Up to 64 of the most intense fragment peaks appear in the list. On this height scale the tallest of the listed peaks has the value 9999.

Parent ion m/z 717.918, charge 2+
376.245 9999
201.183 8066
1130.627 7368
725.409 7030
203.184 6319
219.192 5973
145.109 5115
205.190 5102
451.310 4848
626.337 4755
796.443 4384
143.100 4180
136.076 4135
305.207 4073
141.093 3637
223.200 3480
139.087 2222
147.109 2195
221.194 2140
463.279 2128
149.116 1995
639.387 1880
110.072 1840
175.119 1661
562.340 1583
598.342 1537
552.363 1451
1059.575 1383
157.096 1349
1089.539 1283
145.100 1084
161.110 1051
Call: [+304.2054]-ASYVASTK[+304.2054]
P(correct): 90%
Modified residues: an iTRAQ 8-plex tag on the N-terminus and an iTRAQ 8-plex tag on K8 | Formula: C50[13C]14H107N15[15N]2O19 | Bonds covered: 7 of 7 | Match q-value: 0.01 | Order not shown by the fragments: none
Ion assignments: imm(Y) (136.076), whole tag (305.207), b(1) (376.245), y(1) (451.310), b(2) (463.279), y(2) (552.363), a(3) (598.342), b(3) (626.337), y(3) (639.387), b(4) (725.409), b(5) (796.443), y(7) (1059.575)

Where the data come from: Protease for the digest: trypsin. The spectra were recorded on Q Exactive.